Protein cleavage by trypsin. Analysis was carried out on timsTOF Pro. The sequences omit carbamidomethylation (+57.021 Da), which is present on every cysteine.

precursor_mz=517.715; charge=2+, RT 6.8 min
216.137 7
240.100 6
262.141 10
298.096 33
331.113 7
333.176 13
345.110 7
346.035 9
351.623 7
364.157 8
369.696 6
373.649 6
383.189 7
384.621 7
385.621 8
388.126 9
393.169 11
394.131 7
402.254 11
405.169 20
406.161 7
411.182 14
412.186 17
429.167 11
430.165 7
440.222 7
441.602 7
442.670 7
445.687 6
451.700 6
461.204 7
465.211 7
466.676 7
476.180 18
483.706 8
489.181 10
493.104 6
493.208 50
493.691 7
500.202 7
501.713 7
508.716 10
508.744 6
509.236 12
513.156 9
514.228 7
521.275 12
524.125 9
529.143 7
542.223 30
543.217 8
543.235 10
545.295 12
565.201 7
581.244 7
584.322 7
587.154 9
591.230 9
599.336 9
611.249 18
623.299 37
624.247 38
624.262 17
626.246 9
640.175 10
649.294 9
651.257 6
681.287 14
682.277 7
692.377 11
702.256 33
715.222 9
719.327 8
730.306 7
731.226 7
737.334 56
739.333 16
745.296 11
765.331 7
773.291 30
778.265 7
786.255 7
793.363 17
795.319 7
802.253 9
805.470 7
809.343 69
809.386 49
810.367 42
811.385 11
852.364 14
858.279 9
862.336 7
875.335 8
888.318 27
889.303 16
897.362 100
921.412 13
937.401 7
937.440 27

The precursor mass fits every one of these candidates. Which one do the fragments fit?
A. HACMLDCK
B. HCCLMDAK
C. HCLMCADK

Result: C, HCLMCADK.

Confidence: 0.99
Marked peaks:
262.141	y2
298.096	b2
333.176	y3
351.623	b5²⁺
383.189	a3
393.169	b3-H2O
411.182	b3
476.180	y4-NH3
493.208	y4
508.716	precursor-H2O²⁺
514.228	a4
542.223	b4
624.247	y5
702.256	b5
719.327	y6-H2O
737.334	y6
745.296	a6
773.291	b6
888.318	b7
897.362	y7